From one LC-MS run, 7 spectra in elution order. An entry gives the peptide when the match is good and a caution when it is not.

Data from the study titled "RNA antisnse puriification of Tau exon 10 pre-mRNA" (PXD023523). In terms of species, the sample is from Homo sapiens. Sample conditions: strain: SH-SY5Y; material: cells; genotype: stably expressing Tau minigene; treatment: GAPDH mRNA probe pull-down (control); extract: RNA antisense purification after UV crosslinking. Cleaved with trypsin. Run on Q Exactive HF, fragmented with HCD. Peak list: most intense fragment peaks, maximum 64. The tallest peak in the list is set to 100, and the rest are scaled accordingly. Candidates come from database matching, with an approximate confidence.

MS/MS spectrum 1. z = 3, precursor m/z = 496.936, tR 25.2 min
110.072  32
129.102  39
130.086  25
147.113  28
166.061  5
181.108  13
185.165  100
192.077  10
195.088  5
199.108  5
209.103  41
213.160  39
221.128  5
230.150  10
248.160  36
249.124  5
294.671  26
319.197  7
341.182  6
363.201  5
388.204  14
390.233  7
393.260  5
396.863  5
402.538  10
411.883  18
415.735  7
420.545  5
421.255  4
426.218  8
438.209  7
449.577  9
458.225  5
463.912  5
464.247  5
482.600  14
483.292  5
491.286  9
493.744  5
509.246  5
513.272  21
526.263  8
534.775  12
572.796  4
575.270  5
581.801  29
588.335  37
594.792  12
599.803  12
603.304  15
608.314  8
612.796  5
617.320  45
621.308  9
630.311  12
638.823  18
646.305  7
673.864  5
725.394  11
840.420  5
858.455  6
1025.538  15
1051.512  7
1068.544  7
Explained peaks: 185.165 a2, 209.103 int AH, 213.160 b2, 129.102 y1-H2O, 588.335 y6, 248.160 y2, 110.072 imm H, 147.113 y1, 294.671 y6++, 130.086 y1-NH3, 638.823 y12++, 603.304 y11++, 181.108 int AH-CO, 630.311 y12-NH3++, 534.775 y10++, 594.792 y11-NH3++, 725.394 y7, 230.150 y2-H2O, 402.538 y11+++, 491.286 y5, 426.218 y12+++, 526.263 y10-NH3++, 319.197 y3, 390.233 y4, 1068.544 y10, 1051.512 y10-NH3, 341.182 int PTAA, 840.420 y8, 393.260 a4, 195.088 int HG, 464.247 y13+++ M+1, 363.201 y7++, 199.108 int PT, 463.912 y13+++, 421.255 b4
Call: VIAHGK(carb)DHPTAATK [85%]; else none of these [15%]
Mods: carbamylation on K6 | Matched intensity: 68% | Bonds covered: 12 of 13 | Order taken from the database: G5-K6

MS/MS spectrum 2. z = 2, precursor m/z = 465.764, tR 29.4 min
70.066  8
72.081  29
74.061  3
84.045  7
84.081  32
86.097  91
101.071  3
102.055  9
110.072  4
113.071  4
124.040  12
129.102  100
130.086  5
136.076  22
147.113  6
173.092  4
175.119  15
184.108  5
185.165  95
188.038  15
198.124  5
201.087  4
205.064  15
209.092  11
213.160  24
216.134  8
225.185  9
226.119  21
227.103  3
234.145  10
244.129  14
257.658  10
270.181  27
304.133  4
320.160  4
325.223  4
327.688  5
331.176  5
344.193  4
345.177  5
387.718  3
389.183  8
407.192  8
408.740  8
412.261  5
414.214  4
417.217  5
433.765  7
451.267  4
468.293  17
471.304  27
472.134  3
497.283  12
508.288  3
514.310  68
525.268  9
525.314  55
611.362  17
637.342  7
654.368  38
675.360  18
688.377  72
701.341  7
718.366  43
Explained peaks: 185.165 a2, 86.097 imm L/I, 514.310 y4, 718.366 y6, 654.368 y6-CH4SO, 72.081 imm V, 270.181 b3, 213.160 b2, 175.119 y1, 497.283 y4-NH3, 257.658 y4++, 70.066 imm P, 701.341 y6-NH3, 433.765 p-CH4SO++, 331.176 y5++, 417.217 b4, 304.133 int VGM(ox)
Call: LVGM(ox)PAK(carb)R [90%]
Mods: oxidation on M4 and carbamylation on K7 | Matched intensity: 44% | Bonds covered: 4 of 7 | Order taken from the database: L1-V2, P5-K7

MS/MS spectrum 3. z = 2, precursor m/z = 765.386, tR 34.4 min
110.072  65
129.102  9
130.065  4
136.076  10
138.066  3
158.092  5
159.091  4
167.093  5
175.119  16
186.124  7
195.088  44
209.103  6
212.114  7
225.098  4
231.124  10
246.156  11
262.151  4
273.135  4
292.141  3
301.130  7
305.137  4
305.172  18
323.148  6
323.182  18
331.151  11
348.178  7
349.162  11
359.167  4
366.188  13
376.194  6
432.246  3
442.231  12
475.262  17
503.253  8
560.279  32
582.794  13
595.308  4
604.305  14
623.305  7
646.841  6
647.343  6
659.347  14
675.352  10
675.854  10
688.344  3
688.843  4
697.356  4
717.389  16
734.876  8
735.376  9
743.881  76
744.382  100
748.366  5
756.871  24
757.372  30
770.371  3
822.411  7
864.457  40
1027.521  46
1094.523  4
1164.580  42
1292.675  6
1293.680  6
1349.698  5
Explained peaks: nothing assigned
Call: no reliable match

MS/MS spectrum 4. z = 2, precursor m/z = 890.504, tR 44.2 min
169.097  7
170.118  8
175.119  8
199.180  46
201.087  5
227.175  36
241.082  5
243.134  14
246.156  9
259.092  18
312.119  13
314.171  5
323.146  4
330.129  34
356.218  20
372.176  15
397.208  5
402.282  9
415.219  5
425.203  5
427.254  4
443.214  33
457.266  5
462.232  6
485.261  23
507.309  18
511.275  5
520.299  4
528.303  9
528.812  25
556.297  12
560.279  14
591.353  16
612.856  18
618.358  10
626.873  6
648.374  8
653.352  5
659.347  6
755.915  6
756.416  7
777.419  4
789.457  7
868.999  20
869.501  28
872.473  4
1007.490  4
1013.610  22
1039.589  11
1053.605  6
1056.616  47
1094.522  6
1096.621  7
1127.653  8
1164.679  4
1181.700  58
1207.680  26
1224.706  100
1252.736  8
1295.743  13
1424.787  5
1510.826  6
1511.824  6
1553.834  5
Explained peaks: 1224.706 y11, 1056.616 y9, 199.180 a2, 227.175 b2, 330.129 int EEA, 443.214 int IEEA, 1207.680 y11-NH3, 528.812 y9++, 485.261 b4, 356.218 b3, 259.092 int EE, 612.856 y11++, 372.176 int IEE, 243.134 int IE, 1295.743 y12, 312.119 int EEA-H2O, 556.297 b5, 1039.589 y9-NH3, 618.358 y5, 528.303 a5, 402.282 y3, 1127.653 y10, 648.374 y12++, 789.457 y6, 169.097 int AP, 201.087 int EA, 653.352 b6, 241.082 int EE-H2O, 1424.787 y13, 1553.834 y14, 457.266 a4, 777.419 y14++, 520.299 y9-NH3++
Call: IIEEAPAPGIK(carb)SEVRK [90%]
Mods: carbamylation on K11 | Matched intensity: 65% | Bonds covered: 9 of 15 | Order taken from the database: P8-I10, S12-E13, V14-K16

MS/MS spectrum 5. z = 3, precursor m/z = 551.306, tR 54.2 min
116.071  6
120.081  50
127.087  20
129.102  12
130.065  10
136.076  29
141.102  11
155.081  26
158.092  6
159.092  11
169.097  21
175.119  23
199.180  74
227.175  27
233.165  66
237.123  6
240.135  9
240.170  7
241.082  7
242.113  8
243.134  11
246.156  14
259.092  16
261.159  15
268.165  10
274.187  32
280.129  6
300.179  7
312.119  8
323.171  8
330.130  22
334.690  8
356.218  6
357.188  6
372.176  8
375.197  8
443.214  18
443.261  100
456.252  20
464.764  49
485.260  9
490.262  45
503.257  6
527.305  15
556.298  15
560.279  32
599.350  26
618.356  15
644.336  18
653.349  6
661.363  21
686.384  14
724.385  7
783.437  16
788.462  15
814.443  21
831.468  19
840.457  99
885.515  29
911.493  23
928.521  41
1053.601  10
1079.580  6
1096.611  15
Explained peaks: 199.180 a2, 464.764 y8++, 490.262 y4, 928.521 y8, 274.187 y2, 227.175 b2, 175.119 y1, 911.493 y8-NH3, 330.130 int EEA, 814.443 y7-NH3, 661.363 y5, 456.252 y8-NH3++, 831.468 y7, 644.336 y5-NH3, 443.214 int IEEA, 556.298 b5, 1096.611 y10, 268.165 int PGI, 485.260 b4, 240.135 int APA, 372.176 int IEE, 312.119 int EEA-H2O, 323.171 int PAPG, 724.385 b7, 158.092 y1-NH3, 653.349 b6, 1079.580 y10-NH3, 237.123 y4-NH3++, 356.218 b3
Call: IIEEAPAPGIK(carb)SEVR [90%]
Mods: carbamylation on K11 | Matched intensity: 43% | Bonds covered: 11 of 14 | Order taken from the database: G9-I10, S12-E13

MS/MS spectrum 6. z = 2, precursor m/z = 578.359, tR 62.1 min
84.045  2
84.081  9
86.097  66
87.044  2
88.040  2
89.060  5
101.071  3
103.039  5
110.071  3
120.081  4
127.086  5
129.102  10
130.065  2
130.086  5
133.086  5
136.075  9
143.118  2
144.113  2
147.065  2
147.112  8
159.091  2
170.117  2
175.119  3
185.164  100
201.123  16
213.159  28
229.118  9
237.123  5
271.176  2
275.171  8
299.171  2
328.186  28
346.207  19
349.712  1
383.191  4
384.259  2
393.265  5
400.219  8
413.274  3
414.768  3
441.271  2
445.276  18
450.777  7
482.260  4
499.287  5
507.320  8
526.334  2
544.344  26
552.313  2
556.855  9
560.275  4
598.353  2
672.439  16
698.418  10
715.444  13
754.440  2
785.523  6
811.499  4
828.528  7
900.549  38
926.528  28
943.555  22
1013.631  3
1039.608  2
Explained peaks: 185.164 a2, 86.097 imm L/I, 926.528 y9-NH3, 213.159 b2, 328.186 b3, 544.344 y6, 943.555 y9, 346.207 y4, 445.276 y5, 201.123 y2-NH3, 715.444 y7, 129.102 y1-H2O, 698.418 y7-NH3, 84.081 imm K-NH3, 229.118 int ID, 275.171 y3, 147.112 y1, 400.219 int DIK(carb), 828.528 y8, 499.287 int DIK(carb)V, 130.086 y1-NH3, 811.499 y8-NH3, 414.768 y8++, 413.274 a4, 271.176 int K(carb)V, 299.171 int VAGA, 1039.608 y10-NH3, 441.271 b4, 88.040 imm D, 384.259 int IK(carb)V, 349.712 y7-NH3++
Call: VIDIK(carb)VVAGAK [90%]
Mods: carbamylation on K5 | Matched intensity: 73% | Bonds covered: 8 of 10 | Order taken from the database: V1-I2, G9-A10

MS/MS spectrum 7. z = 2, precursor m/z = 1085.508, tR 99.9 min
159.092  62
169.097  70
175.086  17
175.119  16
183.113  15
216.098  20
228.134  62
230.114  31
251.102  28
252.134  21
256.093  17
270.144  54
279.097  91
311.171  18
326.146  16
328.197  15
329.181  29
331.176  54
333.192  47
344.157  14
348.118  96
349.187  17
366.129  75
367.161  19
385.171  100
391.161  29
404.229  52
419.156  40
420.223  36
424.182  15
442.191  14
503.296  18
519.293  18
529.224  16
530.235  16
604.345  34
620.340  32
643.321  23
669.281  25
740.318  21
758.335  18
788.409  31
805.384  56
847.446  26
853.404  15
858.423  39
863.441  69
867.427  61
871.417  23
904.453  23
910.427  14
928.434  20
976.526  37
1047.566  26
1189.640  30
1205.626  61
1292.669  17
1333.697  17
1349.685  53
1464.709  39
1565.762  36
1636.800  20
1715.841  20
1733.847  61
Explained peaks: 385.171 int PATD, 348.118 b3-H2O, 279.097 b2, 366.129 b3, 169.097 int AP, 863.441 y7, 159.092 imm W, 1733.847 y17, 867.427 y17++, 1205.626 y11, 270.144 int PAT, 1349.685 y13, 404.229 y3, 333.192 y2, 419.156 b4-H2O, 858.423 y17-H2O++, 1464.709 y14, 976.526 y8, 1565.762 y15, 604.345 y5, 230.114 int GTA, 788.409 y6-H2O, 251.102 a2, 1047.566 y9, 252.134 int PAT-H2O, 1636.800 y16, 1715.841 y17-H2O, 503.296 y4, 1292.669 y12, 529.224 int PATDGS, 442.191 int PATDG
Call: YDSAPATDGSGTALGW(ox)TVAWK [35%]; else YDSAPATDGSGTALGWTVAW(ox)K [35%]; else none of these [30%]
The peaks do not settle the modification site.